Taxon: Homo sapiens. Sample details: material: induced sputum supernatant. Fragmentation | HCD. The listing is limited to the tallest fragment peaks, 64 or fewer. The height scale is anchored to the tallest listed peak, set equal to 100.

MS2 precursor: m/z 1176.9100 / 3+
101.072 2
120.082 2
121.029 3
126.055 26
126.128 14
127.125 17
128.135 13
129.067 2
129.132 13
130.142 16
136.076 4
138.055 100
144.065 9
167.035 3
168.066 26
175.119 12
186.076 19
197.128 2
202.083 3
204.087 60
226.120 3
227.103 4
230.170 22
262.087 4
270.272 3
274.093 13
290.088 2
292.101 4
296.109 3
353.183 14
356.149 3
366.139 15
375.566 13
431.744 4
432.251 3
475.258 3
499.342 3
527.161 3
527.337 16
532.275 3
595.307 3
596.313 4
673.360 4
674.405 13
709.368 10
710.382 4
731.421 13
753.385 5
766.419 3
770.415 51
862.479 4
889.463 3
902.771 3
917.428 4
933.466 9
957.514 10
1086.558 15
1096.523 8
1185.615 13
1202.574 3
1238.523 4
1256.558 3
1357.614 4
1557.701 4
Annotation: 175.119 = y1, 475.258 = y4, 673.360 = y6, 770.415 = y7, 933.466 = y8, 1096.523 = y9, 1256.558 = y10, 1357.614 = y11, 731.421 = b7, 957.514 = b9, 1086.558 = b10, 1185.615 = b11, 753.385 = y7-NH3, 120.082 = Imm-F, 136.076 = Imm-Y
Leading candidate: TKSPIFGPEEVNSVEGNSVSITC[Carbamidomethyl]YYPPTSVNR
P(correct): 0.90
Runners-up: none in contention
PTMs: carbamidomethylation on C23
Molecular formula: C154H238N40O53S
Theoretical neutral mass: 3527.6879 Da
Precursor error: +5.8 ppm
Matched intensity: 23%
Source protein: Polymeric immunoglobulin receptor (PIGR, P01833)
Residues: 18-49
Precursor neutral mass: 3527.708 Da